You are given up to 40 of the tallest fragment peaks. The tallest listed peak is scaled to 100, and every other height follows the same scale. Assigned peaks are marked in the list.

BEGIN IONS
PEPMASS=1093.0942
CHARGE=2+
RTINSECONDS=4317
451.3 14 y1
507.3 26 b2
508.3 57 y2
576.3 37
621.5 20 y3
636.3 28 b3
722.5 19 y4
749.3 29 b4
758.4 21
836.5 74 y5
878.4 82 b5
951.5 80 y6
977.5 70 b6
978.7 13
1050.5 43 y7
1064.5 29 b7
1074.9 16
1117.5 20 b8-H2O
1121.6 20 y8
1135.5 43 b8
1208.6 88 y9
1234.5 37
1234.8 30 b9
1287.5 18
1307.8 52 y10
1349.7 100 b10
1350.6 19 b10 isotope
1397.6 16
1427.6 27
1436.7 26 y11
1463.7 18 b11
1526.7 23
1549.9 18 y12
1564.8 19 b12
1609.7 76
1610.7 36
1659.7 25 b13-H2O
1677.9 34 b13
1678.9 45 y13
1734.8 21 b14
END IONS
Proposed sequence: (tmtpro)-SDELEVSAVDNTIGK(tmtpro)
P(correct): 0.99
Mods: a TMTpro tag on the N-terminus and a TMTpro tag on K15
Formula: C81[13C]14H159N19[15N]4O34
Calculated monoisotopic mass: 2184.1771 Da
Precursor error: -1.5 ppm
Share of listed intensity explained: 78%
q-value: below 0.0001
Protein: Glycine-rich secreted protein (KY5_3834, A0A291QB39)
Location: 107-121
Observed mass: 2184.174 Da

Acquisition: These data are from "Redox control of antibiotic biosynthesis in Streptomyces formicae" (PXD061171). Derived from Streptomyces formicae. Experimental condition: material: whole-cell biomass; medium: SFM agar; time: 5 days growth. The protein sample was treated with trypsin for digestion. Mass spectrometer Orbitrap Eclipse, fragmentation CID. Fragment tolerance: 0.5 m/z.